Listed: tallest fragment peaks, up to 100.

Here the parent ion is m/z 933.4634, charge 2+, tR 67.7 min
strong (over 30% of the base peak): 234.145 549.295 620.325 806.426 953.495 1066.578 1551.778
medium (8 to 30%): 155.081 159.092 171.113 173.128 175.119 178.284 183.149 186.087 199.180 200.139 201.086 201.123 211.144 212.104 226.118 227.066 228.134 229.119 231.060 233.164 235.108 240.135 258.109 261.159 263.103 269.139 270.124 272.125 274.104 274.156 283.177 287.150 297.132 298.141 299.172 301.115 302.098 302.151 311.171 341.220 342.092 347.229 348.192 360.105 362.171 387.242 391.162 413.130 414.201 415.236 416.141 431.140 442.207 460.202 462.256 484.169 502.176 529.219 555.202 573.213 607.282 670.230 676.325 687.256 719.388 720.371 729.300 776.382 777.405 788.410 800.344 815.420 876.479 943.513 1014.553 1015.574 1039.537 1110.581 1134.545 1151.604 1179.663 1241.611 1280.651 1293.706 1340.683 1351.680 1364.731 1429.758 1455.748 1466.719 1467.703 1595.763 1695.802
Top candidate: QWPGGVMAYVIDSSLSR
Reliability: almost certain, 99%
Mods: none | Molecular formula: C83H128N22O25S | Calculated mass: 1864.9142 Da | Measured neutral mass: 1864.912 Da | Stretches of unproven order: Q1-W2, P3-G5, I11-D12, S13-S16
Fragment matches: 159.092 -> imm(W), 175.119 -> y1, 287.150 -> a2, 297.132 -> b2-H2O, 549.295 -> y5, 776.382 -> y15²⁺, 777.405 -> y7, 876.479 -> y8, 1039.537 -> y9, 1110.581 -> y10, 1241.611 -> y11, 1340.683 -> y12, 1551.778 -> y15

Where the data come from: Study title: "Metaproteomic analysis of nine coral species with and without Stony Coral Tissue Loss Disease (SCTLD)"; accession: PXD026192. Conditions of this sample: organism: Dichocoenia stokesii; material: coral nubbin (tissue with skeleton). The digest was prepared with trypsin. Acquisition was done on Orbitrap Fusion Lumos.